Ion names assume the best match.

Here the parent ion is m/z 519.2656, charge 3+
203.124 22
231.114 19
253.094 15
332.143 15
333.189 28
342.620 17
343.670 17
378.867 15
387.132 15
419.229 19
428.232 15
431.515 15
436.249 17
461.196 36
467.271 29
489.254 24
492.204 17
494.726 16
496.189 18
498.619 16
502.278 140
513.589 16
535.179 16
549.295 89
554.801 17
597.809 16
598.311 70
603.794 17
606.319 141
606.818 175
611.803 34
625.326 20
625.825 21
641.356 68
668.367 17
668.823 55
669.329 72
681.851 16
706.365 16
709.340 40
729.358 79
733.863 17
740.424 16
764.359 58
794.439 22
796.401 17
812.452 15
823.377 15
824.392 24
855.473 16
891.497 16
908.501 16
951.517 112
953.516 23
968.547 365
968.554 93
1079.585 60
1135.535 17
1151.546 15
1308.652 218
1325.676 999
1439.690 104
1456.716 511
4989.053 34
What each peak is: 1325.676 (y11), 1456.716 (y12), 968.547 (y8), 1308.652 (y11-NH3), 606.818 (y10(2+) M+1), 606.319 (y10(2+)), 502.278 (y4), 951.517 (y8-NH3), 1439.690 (y12-NH3), 549.295 (y9(2+)), 641.356 (y5-NH3), 1079.585 (y9-H2O), 467.271 (internal PNVR), 203.124 (a2), 625.825 (b11(2+)), 231.114 (b2), 436.249 (y7(2+)), 513.589 (parent-NH3(3+)), 740.424 (y6-NH3), 597.809 (y10-NH3(2+)), 1151.546 (b10)
Sequence: VMNNEPNVRPVMR
Conf.: 0.99
Lower-ranked matches: n/a
Modified residues: none | Chemical formula: C64H110N22O19S2 | Monoisotopic mass: 1554.7759 Da | Error: -0.6 ppm | Bonds covered: 9 of 12 | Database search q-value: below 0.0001 | Taxon: Caulobacter vibrioides | Precursor neutral mass: 1554.775 Da

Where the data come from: Taxon: Caulobacter vibrioides NA1000. Washed cell pellets lysed by pressure disruption with 0.01% SDS; FASP with DTT/iodoacetamide and overnight trypsin digestion; nanoElute C18 25 cm nano-LC coupled to timsTOF Pro, DDA-PASEF, Mascot search. The sample: strain: NA1000; material: whole cells. The peptides result from digestion with trypsin. These spectra were measured on timsTOF Pro.